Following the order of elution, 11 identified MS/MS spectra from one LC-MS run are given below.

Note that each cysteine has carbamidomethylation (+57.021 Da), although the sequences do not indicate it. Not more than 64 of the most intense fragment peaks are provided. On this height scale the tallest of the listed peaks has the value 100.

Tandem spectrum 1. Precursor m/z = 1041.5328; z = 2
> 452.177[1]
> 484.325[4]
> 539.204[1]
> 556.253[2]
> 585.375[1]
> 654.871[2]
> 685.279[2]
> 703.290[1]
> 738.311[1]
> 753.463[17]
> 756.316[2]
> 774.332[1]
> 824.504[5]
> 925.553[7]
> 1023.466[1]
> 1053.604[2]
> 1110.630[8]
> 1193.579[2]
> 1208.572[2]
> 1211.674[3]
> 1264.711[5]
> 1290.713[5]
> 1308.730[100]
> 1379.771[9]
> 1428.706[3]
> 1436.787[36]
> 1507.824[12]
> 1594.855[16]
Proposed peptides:
#1 EAESASAGAPTGQTAPATPVLR, probability 99%
Fragment ions:
484.33 y4
585.38 y5
654.87 y13(2+)
685.28 b8-18
703.29 b8
753.46 y7
756.32 b9-18
774.33 b9
824.50 y8
925.55 y9
1053.60 y10
1110.63 y11
1211.67 y12
1290.71 y13-18
1308.73 y13
1379.77 y14
1436.79 y15
1507.82 y16
1594.86 y17

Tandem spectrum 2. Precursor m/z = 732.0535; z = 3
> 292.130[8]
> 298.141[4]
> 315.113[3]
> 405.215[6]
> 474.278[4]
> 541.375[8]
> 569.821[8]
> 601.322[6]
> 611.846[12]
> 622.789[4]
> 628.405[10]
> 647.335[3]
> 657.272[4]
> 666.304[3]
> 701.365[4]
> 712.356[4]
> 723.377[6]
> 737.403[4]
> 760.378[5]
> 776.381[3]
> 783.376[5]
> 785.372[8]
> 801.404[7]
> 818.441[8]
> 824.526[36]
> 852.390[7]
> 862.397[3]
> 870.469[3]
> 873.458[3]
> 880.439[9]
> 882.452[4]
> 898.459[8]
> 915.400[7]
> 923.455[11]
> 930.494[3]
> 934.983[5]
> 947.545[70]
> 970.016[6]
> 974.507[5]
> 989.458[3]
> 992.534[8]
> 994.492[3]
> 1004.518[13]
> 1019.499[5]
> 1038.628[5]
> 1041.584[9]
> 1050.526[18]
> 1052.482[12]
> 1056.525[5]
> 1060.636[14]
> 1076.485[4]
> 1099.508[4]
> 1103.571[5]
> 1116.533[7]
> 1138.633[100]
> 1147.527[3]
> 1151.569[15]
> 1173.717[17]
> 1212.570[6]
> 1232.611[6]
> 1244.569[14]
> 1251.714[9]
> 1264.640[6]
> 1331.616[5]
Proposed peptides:
#1 ASPAETEEKIPGCPVSPALLK, probability 90%
Fragment ions:
298.14 internal-PAE
315.11 internal-PGC
541.38 y5
569.82 y11(2+)
628.41 y6
657.27 internal-PAETEE
824.53 y8
970.02 y18(2+)
1041.58 y10
1056.53 b10
1138.63 y11
1251.71 y12

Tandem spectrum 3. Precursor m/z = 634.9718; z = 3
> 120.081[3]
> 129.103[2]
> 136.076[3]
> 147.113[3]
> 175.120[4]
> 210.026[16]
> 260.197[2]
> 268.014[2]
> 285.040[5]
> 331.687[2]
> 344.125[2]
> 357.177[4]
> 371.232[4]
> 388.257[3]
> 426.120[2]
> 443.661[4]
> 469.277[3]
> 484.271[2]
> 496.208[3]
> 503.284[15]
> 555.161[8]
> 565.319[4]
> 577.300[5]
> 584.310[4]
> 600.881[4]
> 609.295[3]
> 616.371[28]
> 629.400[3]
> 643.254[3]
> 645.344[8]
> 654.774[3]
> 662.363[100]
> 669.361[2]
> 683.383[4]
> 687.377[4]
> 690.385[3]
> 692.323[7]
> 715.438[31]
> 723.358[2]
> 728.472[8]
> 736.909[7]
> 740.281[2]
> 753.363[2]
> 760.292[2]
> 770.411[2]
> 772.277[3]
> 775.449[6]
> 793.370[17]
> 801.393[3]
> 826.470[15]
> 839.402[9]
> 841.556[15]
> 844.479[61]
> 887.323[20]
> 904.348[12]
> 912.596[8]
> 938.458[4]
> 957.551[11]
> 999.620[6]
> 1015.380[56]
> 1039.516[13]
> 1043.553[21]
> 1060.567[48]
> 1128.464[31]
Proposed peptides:
#1 SGMTHEEDQLIPNLYR, probability 90%
Fragment ions:
136.08 immonium Y
175.12 y1
331.69 y5(2+)
357.18 internal-DQL
643.25 b6
645.34 y5-17
662.36 y5
775.45 y6
887.32 b8
1015.38 b9
1128.46 b10

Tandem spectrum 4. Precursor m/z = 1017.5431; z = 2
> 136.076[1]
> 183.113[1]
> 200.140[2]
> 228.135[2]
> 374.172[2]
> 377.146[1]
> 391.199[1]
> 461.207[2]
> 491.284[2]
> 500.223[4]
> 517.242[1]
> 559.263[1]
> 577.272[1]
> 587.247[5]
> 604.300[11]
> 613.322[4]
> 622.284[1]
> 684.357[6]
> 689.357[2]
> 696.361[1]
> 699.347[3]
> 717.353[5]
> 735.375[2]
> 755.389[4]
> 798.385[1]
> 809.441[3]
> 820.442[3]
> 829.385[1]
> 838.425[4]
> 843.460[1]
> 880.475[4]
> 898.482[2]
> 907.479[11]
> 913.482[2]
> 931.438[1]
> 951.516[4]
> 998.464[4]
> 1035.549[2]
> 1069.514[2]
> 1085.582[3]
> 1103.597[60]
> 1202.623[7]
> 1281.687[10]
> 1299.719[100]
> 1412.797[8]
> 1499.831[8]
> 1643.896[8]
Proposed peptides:
#1 QVYSGSLPVPVSSELAATTK, probability 90%
Fragment ions:
136.08 immonium Y
200.14 a2
228.14 b2
374.17 b3-17
391.20 b3
461.21 b4-17
491.28 y5
517.24 b5-18
613.32 internal-PVSSEL
622.28 b6
717.35 b7-18
735.38 b7
820.44 y8
907.48 y9
913.48 b9-18
1085.58 y11-18
1103.60 y11
1299.72 y13
1412.80 y14
1499.83 y15
1643.90 y17

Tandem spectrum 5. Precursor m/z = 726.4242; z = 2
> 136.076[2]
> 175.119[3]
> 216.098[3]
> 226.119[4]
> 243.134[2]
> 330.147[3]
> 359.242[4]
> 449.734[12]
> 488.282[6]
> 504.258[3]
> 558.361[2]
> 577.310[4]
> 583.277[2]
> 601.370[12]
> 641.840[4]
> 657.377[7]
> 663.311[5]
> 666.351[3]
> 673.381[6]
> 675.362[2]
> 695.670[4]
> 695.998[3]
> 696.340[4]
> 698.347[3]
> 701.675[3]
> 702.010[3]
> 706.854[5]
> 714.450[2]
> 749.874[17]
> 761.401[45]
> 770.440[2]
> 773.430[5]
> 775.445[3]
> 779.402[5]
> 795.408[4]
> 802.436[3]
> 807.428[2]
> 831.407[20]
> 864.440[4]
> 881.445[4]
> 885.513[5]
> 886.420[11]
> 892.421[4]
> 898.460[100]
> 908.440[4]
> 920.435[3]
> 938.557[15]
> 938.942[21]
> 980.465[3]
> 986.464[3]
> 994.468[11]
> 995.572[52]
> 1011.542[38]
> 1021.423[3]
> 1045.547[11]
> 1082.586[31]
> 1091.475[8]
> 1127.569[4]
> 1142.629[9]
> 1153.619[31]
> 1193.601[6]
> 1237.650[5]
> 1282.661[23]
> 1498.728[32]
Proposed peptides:
#1 VPLFPQLPASVQR, probability 90%
Fragment ions:
175.12 y1
657.38 y6
770.44 y7
995.57 y9
1142.63 y10
Likely co-fragmented peptide: APQSQYSEEAAIHCLEALR/3 at m/z 725.02, with y3 359.24, y4 488.28, y5 601.37, y6 761.40, y7 898.46, y8 1011.54, y9 1082.59, y10 1153.62, y11 1282.66, y13 1498.73

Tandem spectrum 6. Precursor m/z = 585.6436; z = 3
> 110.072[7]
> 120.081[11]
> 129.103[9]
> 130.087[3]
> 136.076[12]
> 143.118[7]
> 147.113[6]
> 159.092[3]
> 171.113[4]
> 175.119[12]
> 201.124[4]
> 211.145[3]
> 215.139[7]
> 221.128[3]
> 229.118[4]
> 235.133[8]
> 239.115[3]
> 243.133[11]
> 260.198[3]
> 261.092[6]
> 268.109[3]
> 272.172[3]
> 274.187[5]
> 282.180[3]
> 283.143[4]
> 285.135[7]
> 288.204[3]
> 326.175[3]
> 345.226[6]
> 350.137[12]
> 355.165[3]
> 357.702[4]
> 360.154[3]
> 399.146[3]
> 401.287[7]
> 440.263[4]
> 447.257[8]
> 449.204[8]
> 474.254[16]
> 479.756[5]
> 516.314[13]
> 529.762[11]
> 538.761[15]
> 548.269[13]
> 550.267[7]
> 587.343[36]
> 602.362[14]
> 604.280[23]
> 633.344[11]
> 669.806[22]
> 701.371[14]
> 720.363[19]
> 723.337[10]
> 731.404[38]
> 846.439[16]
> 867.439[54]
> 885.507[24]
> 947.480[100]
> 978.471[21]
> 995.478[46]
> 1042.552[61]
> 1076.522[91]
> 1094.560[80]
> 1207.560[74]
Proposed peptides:
#1 LVADYVVQFSWGDKK, probability 99%
Fragment ions:
120.08 immonium F
129.10 y1-18
130.09 y1-17
136.08 immonium Y
147.11 y1
159.09 immonium W
350.14 internal-ADY
447.26 y4
449.20 internal-VADY
633.34 y5
720.36 y6
867.44 y7
978.47 y8-17
995.48 y8
1094.56 y9
Likely co-fragmented peptide: GLLEMMETDEKEGLR/3 at m/z 584.28, with b2 171.11, y1 175.12, y2 288.20, y3 345.23, y5 602.36, y6 731.40, y7 846.44, y8 947.48, y9 1076.52, y10 1207.56

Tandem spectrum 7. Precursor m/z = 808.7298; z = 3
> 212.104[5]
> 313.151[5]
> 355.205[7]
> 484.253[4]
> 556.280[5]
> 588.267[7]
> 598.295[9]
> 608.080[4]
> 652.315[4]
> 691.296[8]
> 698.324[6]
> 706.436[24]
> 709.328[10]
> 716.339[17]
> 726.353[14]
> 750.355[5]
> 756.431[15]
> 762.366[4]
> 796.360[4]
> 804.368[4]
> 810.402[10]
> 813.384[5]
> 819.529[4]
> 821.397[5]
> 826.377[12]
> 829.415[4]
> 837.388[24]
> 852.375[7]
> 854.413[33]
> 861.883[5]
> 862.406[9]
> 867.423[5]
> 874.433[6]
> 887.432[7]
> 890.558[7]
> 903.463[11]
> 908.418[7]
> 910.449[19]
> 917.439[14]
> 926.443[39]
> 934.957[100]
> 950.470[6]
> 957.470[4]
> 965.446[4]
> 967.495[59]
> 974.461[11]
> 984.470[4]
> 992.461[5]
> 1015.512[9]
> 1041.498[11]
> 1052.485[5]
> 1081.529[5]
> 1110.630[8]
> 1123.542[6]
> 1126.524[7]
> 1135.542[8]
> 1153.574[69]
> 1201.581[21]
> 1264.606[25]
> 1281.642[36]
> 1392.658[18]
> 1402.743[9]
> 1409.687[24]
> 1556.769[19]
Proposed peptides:
#1 SSAGGPVPNTFQQWLQQNEHAK, probability 99%
Fragment ions:
212.10 internal-PN
313.15 internal-PNT
355.21 y3
484.25 y4
556.28 b7
598.30 y5
709.33 y6-17
716.34 internal-PNTFQQ
726.35 y6
750.36 b9-17
829.42 y13(2+)
837.39 y7-17
854.41 y7
926.44 y15-17(2+)
934.96 y15(2+)
950.47 y8-17
967.50 y8
1081.53 y19-17(2+)
1126.52 b12-17
1153.57 y9
1264.61 y10-17
1281.64 y10
1392.66 y11-17
1409.69 y11
1556.77 y12

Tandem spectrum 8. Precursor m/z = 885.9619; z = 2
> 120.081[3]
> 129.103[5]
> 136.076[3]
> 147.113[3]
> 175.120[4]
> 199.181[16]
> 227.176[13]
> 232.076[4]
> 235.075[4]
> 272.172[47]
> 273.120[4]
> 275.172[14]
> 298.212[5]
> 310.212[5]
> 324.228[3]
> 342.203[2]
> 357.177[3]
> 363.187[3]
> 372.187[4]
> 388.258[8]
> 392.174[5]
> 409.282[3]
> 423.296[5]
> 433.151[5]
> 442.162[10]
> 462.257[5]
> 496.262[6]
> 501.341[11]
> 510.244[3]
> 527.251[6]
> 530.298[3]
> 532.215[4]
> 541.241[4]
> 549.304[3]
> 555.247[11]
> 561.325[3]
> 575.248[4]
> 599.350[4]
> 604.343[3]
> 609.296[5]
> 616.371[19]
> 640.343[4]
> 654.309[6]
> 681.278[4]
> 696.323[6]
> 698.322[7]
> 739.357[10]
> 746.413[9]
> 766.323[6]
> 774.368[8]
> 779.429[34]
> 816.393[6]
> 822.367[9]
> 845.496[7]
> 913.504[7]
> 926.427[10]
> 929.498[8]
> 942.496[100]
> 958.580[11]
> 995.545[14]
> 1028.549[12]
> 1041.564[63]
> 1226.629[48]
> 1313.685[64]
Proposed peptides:
#1 LIACSGQVYYDLIAGK, probability 99%
Fragment ions:
129.10 y1-18
136.08 immonium Y
147.11 y1
199.18 a2
227.18 b2
232.08 internal-AC
273.12 internal-SGQ
275.17 y3
298.21 b3
342.20 internal-DLI
372.19 internal-SGQV
388.26 y4
433.15 internal-CSGQ
442.16 internal-YYD
501.34 y5
555.25 internal-YYDL
616.37 y6
779.43 y7
942.50 y8
1041.56 y9
1226.63 y11
1313.69 y12

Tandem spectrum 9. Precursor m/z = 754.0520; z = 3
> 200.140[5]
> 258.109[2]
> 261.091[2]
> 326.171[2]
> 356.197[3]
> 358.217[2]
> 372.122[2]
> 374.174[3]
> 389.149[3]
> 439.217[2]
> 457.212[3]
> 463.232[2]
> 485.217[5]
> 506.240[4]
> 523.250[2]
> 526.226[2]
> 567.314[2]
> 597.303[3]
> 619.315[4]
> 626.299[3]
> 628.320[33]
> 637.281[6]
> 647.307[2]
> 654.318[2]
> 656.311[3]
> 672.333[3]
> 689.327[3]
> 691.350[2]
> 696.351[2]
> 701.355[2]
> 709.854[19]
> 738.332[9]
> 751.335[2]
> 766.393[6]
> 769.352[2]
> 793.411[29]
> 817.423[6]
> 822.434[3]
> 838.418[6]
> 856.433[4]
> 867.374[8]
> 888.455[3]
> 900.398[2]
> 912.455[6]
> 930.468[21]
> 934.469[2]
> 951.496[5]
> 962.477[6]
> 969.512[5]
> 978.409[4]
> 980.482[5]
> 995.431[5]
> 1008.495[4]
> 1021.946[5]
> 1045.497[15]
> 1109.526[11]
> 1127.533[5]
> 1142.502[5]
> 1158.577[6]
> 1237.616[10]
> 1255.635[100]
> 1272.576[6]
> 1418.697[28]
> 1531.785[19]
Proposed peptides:
#1 NLQEMILYPIDHPEKYEK, probability 99%
Fragment ions:
200.14 a2
258.11 internal-QE
261.09 internal-EM
326.17 internal-PID
356.20 b3
358.22 internal-MIL
374.17 internal-EMI
389.15 internal-QEM
439.22 y3
463.23 internal-PIDH
523.25 y8(2+)
567.31 y4
619.32 y10-18(2+)
628.32 y10(2+)
647.31 internal-PEKYE
689.33 internal-PIDHPE
696.35 y5
709.85 y11(2+)
766.39 y12(2+)
793.41 y6
838.42 b14-18(2+)
888.46 y14(2+)
912.46 y7-18
930.47 y7
1008.50 y16-17(2+)
1045.50 y8
1158.58 y9
1237.62 y10-18
1255.64 y10
1418.70 y11
1531.79 y12

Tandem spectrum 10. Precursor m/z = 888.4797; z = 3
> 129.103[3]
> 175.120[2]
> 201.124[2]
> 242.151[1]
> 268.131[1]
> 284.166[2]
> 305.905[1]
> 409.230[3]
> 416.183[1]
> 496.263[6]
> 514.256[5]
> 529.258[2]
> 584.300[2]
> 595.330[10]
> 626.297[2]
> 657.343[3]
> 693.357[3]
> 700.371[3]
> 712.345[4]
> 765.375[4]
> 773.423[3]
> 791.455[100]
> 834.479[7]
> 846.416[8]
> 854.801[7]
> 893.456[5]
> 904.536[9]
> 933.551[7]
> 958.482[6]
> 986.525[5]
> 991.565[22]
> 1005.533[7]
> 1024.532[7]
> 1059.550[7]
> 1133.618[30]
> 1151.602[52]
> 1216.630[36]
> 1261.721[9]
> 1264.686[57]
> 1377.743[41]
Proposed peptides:
#1 TSLQTGEQLVTQILCSLPVVSPHR, probability 90%
Fragment ions:
175.12 y1
201.12 internal-SL
242.15 internal-LQ
284.17 b3-18
409.23 y3
496.26 y4
514.26 b5-17
595.33 y5
791.46 y7
854.80 y23(3+)
904.54 y8
958.48 b9
991.57 y9
1151.60 y10
1264.69 y11

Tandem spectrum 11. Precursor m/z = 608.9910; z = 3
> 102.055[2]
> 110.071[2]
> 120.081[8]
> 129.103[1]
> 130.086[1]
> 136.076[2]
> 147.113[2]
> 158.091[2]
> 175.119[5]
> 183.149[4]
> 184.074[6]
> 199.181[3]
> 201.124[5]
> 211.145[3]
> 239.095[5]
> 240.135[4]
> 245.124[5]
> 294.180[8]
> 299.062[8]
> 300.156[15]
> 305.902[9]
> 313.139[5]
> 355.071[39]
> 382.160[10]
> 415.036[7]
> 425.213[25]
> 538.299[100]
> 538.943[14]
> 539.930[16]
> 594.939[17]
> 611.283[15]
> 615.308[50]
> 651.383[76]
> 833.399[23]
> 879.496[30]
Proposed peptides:
#1 DALM(+15.99)PAAFLDLILYSR, probability 90%
Fragment ions:
120.08 immonium F
136.08 immonium Y
158.09 y1-17
175.12 y1
240.14 internal-PAA
245.12 y2-17
300.16 b3
425.21 y3
538.30 y4
651.38 y5
879.50 y7

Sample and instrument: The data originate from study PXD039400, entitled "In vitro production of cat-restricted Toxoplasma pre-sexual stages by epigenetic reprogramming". The study covers Homo sapiens and Toxoplasma gondii RH. Proteins were cut into peptides with trypsin. Instrument: Q Exactive HF.